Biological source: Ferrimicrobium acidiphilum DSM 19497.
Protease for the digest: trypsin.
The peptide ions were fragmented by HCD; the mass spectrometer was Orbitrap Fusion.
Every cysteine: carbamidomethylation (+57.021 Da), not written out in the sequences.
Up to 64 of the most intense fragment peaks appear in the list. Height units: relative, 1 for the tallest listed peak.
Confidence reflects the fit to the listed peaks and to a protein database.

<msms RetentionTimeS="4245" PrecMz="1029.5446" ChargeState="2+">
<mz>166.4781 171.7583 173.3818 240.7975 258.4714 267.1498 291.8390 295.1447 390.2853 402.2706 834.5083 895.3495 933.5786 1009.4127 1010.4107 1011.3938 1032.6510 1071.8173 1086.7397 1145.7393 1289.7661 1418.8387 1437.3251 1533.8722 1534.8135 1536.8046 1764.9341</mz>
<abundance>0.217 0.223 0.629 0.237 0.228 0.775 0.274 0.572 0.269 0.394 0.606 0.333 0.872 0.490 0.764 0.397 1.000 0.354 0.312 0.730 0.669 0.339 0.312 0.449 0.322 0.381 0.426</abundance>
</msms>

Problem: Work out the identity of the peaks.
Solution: [(267.1498, "a2"), (295.1447, "b2"), (402.2706, "y4"), (834.5083, "y8"), (895.3495, "b8-H2O"), (933.5786, "y9"), (1032.6510, "y10"), (1145.7393, "y11"), (1289.7661, "y13"), (1418.8387, "y14"), (1533.8722, "y15")]

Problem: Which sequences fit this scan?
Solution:
* FFETDEGSIVVATLFALAK, 0.99

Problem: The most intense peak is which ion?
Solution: The identity of the m/z 1032.6510 peak is y10: the last 10 residues (VVATLFALAK), charge 1+.

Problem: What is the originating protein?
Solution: Pyruvate dehydrogenase E1 component (aceE, A0A0D8FY29), residues 918 to 936.